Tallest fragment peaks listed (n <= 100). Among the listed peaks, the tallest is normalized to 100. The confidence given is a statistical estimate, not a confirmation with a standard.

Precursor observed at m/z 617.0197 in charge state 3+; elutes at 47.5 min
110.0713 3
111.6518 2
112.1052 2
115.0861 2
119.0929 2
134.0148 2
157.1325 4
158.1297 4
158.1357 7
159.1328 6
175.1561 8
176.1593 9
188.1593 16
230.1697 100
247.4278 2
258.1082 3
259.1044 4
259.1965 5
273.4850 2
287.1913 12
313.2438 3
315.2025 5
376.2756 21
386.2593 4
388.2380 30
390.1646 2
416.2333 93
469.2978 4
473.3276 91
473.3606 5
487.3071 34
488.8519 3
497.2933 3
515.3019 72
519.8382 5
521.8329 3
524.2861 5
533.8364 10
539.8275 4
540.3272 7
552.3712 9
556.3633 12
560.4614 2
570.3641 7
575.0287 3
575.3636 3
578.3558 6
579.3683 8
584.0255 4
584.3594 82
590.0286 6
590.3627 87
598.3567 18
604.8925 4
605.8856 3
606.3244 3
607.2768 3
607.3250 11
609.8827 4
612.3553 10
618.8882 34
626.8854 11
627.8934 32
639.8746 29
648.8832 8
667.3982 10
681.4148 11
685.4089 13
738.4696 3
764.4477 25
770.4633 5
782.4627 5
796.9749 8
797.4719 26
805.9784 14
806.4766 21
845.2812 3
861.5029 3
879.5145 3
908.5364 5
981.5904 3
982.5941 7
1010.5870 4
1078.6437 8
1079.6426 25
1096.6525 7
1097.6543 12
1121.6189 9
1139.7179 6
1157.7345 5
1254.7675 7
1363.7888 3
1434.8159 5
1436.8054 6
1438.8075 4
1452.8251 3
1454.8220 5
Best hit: (tmt)-GEVPPK(tmt)ET(ph)PK(tmt)
ID confidence: 0.99
Competing matches: none in contention
Mods: a TMT 6/10/11-plex tag on the N-terminus, a TMT 6/10/11-plex tag on K6, phosphorylation on T8 and a TMT 6/10/11-plex tag on K10
Calculated mass: 1848.0367 Da
Error: +0.3 ppm
Protein match: MARCKS-related protein (MARCKSL1, P49006)
Position in protein: 78-87
Neutral mass: 1848.037 Da
Residues whose order the peaks leave open: P5-K6
Peaks accounted for:
  230.17 cleaved tag
  259.20 a1
  287.19 b1
  376.28 y1
  388.24 a2
  416.23 b2
  473.33 y2
  487.31 a3
  497.29 b3-H2O
  515.30 b3
  521.83 y5-H3PO4^2
  533.84 b6^2
  552.37 internal PPK(tmt)
  556.36 y3-H3PO4
  570.36 y6-H3PO4^2
  584.36 precursor-H3PO4^3
  598.36 b7^2
  612.36 b4
  618.89 y7-H3PO4^2
  639.87 b8-H3PO4^2
  681.41 internal PPK(tmt)E
  685.41 y4-H3PO4
  1139.72 y6-H3PO4

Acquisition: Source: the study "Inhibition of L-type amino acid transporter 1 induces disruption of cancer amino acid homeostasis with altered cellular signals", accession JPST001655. The biological source of the sample is Homo sapiens. Digestion of the proteins employed trypsin. Instrument = Q Exactive.